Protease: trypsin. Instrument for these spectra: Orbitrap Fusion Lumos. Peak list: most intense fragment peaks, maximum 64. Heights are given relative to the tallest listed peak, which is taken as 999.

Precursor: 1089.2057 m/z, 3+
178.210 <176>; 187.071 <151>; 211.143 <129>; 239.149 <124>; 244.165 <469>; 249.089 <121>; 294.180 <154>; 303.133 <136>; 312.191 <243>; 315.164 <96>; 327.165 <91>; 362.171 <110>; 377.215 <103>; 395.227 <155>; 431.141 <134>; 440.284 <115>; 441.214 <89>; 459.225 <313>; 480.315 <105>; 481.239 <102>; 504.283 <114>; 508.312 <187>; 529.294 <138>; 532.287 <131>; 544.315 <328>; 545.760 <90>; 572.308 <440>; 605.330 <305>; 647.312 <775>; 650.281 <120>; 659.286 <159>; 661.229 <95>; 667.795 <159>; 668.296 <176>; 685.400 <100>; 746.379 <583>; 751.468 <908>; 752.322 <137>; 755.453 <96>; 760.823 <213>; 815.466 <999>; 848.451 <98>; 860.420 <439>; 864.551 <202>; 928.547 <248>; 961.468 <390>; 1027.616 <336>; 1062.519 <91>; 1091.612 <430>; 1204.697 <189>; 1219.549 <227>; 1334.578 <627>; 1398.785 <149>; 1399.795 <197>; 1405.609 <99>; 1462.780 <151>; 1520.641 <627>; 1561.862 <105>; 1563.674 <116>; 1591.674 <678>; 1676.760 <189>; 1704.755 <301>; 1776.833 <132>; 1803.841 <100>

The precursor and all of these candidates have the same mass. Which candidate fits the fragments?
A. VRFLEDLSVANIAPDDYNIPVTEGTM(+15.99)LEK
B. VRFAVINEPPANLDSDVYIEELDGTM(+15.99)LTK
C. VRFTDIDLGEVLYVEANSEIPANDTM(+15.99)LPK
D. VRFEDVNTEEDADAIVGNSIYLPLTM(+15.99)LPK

Selected: D, VRFEDVNTEEDADAIVGNSIYLPLTM(+15.99)LPK.

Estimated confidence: very high
Peaks accounted for: 187.071 is internal DA; 211.143 is internal LP; 239.149 is b2-NH3; 244.165 is y2; 249.089 is internal TM(+15.99); 294.180 is internal PLT-H2O; 312.191 is internal PLT; 315.164 is internal VNT; 362.171 is internal LTM(+15.99); 431.141 is internal EDAD; 440.284 is y4-CH4SO; 459.225 is internal PLTM(+15.99); 481.239 is b8 2+; 504.283 is y4; 532.287 is b4; 545.760 is b9 2+; 572.308 is internal PLTM(+15.99)L; 605.330 is y5; 647.312 is b5; 659.286 is b11-NH3 2+; 667.795 is b11 2+; 668.296 is b11 2+ M+1; 746.379 is b6; 751.468 is y7-CH4SO; 760.823 is b13 2+; 815.466 is y7; 860.420 is b7; 864.551 is y8-CH4SO; 928.547 is y8; 961.468 is b8; 1027.616 is y9-CH4SO; 1091.612 is y9; 1204.697 is y10; 1219.549 is b10; 1334.578 is b11; 1398.785 is y13-CH4SO; 1399.795 is y13-CH4SO M+1; 1405.609 is b12; 1462.780 is y13; 1520.641 is b13; 1561.862 is y14; 1591.674 is b14; 1676.760 is a15; 1704.755 is b15; 1803.841 is b16